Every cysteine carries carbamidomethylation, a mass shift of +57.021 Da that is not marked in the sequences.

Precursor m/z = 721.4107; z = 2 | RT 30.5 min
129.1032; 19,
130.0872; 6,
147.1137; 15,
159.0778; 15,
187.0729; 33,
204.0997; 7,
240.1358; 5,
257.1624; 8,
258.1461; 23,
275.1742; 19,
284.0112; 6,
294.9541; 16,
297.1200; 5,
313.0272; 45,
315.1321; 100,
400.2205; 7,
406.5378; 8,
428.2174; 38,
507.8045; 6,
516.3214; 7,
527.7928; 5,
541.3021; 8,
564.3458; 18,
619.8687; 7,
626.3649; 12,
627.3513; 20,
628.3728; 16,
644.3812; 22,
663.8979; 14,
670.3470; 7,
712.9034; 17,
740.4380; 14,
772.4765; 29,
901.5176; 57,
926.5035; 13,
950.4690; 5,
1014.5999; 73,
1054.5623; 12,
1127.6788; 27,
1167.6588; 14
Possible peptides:
* DAQILEKQQIQK, probability 99%
Modifications: none | Elemental formula: C62H108N18O21 | Explained intensity: 84% | Backbone bonds with an ion: 11 of 11 | Protein: Cilia- and flagella-associated protein 45 (CFAP45, Q9UL16) | Protein positions: 208-219 | Organism: Homo sapiens | Neutral mass: 1440.807 Da | Stretches of unproven order: none
Annotated peaks: y1 at 147.1137, y2 at 275.1742, y4 at 516.3214, y5 at 644.3812, y6 at 772.4765, y7 at 901.5176, y8 at 1014.5999, y8++ at 507.8045, y9 at 1127.6788, y9++ at 564.3458, y10++ at 628.3728, y11++ at 663.8979, b2 at 187.0729, b3 at 315.1321, b4 at 428.2174, b5 at 541.3021, b6 at 670.3470, b8 at 926.5035, b9 at 1054.5623, b10 at 1167.6588, y1-H2O at 129.1032, y1-NH3 at 130.0872, y2-H2O at 257.1624, y2-NH3 at 258.1461, y5-NH3 at 627.3513, y10-NH3++ at 619.8687, b3-H2O at 297.1200, a2 at 159.0778, a4 at 400.2205, prec-NH3++ at 712.9034

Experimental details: Organism: Homo sapiens. Digestion: trypsin. Fragmented by HCD.